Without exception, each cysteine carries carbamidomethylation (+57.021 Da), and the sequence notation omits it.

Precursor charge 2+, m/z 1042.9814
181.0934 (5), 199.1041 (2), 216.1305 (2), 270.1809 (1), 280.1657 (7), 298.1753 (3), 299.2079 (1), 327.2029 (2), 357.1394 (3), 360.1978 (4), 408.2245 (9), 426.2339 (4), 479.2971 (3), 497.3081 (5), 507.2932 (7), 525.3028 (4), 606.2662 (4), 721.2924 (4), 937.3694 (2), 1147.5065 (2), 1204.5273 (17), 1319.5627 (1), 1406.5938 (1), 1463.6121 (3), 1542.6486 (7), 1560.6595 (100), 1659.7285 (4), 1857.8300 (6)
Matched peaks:
1560.6595 → y15
1204.5273 → y11
408.2245 → b5-H2O
1542.6486 → y15-H2O
280.1657 → int. VPT-H2O
507.2932 → b6-H2O
1857.8300 → y18
497.3081 → a6
606.2662 → y5
1659.7285 → y16
721.2924 → y6
426.2339 → b5
360.1978 → y3
525.3028 → b6
1463.6121 → y14
298.1753 → int. VPT
357.1394 → int. PGSD
1147.5065 → y10
937.3694 → y8
1406.5938 → y13
1319.5627 → y12
Proposed peptides:
1. AGVPTVPGSDGPLTDDMDANR (confidence 0.99)
Mods: none; Elemental formula: C85H137N25O34S; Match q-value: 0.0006; Measured neutral mass: 2083.948 Da

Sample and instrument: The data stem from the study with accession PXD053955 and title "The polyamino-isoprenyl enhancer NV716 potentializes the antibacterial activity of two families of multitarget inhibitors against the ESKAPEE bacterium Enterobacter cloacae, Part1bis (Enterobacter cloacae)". The material is from Enterobacter cloacae. Sample details: strain: ATCC 23355; material: cell lysate; extract: streptavidin enrichment of click-labelled proteins. Protease: trypsin. Acquisition was done on Q Exactive Plus. Multiply charged fragments may be listed at their singly charged m/z, since the data were charge-deconvoluted.